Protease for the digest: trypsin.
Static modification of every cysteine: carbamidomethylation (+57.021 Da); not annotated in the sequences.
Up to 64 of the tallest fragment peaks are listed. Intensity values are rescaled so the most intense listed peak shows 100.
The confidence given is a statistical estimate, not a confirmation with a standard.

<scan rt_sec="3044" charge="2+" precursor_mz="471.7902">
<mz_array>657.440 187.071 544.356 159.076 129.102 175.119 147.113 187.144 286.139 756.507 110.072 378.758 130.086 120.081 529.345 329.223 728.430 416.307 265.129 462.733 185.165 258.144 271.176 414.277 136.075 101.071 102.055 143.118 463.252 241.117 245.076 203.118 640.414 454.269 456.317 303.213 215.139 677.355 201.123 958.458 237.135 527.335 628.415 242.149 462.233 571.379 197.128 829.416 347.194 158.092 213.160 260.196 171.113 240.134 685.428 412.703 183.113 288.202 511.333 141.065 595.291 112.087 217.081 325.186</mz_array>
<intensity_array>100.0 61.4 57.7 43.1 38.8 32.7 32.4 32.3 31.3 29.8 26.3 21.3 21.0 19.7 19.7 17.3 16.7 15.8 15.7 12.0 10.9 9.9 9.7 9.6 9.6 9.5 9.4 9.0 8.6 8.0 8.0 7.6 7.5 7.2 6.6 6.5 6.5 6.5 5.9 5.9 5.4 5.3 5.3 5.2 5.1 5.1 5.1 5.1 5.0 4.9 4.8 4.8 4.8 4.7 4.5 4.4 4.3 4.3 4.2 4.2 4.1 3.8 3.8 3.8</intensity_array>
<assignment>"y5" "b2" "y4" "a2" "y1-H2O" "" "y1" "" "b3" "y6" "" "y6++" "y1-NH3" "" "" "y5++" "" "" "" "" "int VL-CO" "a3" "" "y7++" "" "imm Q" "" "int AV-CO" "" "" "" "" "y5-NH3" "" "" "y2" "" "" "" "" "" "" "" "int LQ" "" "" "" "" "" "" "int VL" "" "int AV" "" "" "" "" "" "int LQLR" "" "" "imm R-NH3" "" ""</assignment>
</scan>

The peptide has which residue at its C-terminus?
Lysine, symbol K.

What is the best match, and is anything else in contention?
{"DAVLQLRK": "99%"}